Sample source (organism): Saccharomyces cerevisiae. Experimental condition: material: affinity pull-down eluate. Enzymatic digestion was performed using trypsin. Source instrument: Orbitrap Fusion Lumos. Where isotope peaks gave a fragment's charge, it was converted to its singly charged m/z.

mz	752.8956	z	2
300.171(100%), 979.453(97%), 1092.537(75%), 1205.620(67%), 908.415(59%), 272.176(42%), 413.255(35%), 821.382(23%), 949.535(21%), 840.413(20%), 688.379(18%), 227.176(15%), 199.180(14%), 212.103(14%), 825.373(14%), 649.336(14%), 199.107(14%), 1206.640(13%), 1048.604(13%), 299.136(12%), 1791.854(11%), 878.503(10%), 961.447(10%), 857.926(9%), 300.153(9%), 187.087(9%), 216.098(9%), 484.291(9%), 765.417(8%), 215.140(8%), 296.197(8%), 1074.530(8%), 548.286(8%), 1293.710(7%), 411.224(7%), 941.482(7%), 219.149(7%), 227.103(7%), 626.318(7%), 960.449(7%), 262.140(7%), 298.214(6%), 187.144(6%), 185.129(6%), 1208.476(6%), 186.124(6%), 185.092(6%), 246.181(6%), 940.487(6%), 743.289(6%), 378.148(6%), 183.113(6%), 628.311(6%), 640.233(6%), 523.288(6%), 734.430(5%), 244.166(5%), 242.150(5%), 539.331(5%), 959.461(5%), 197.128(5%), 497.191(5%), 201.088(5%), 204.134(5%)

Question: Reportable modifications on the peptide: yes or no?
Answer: No, none to report.

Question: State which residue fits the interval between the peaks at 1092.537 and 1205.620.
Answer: That is a gap of 113.083, so it matches leucine or isoleucine (L/I) (residue mass 113.084).

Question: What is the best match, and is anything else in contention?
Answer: IWLLASGDTNGMVK, 99%

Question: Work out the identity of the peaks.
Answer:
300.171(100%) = b2, 979.453(97%) = y10, 1092.537(75%) = y11, 1205.620(67%) = y12, 908.415(59%) = y9, 272.176(42%) = a2, 413.255(35%) = b3, 821.382(23%) = y8, 949.535(21%) = ?, 840.413(20%) = ?, 688.379(18%) = ?, 227.176(15%) = LL internal, 199.180(14%) = LL-28 internal, 212.103(14%) = ?, 825.373(14%) = ?, 649.336(14%) = y6, 199.107(14%) = ?, 1206.640(13%) = ?, 1048.604(13%) = ?, 299.136(12%) = ?, 1791.854(11%) = ?, 878.503(10%) = ?, 961.447(10%) = y10-18, 857.926(9%) = ?, 300.153(9%) = ?, 187.087(9%) = ?, 216.098(9%) = TN internal, 484.291(9%) = WLLA internal, 765.417(8%) = ?, 215.140(8%) = ?, 296.197(8%) = ?, 1074.530(8%) = y11-18, 548.286(8%) = y5, 1293.710(7%) = ?, 411.224(7%) = ?, 941.482(7%) = ?, 219.149(7%) = ?, 227.103(7%) = ?, 626.318(7%) = ?, 960.449(7%) = ?, 262.140(7%) = ?, 298.214(6%) = LLA internal, 187.144(6%) = ?, 185.129(6%) = LA internal, 1208.476(6%) = ?, 186.124(6%) = ?, 185.092(6%) = ?, 246.181(6%) = y2, 940.487(6%) = ?, 743.289(6%) = ?, 378.148(6%) = ?, 183.113(6%) = ?, 628.311(6%) = ?, 640.233(6%) = ?, 523.288(6%) = ?, 734.430(5%) = ?, 244.166(5%) = ?, 242.150(5%) = ?, 539.331(5%) = ?, 959.461(5%) = ?, 197.128(5%) = ?, 497.191(5%) = ?, 201.088(5%) = ?, 204.134(5%) = ?

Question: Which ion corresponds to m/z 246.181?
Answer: The ion at m/z 246.181 is y2, corresponding to the last 2 residues (VK), charge 1+.

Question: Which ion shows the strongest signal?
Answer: Ion b2 is the peak at m/z 300.171: the first 2 residues (IW), charge 1+.

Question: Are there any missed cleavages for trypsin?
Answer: None present.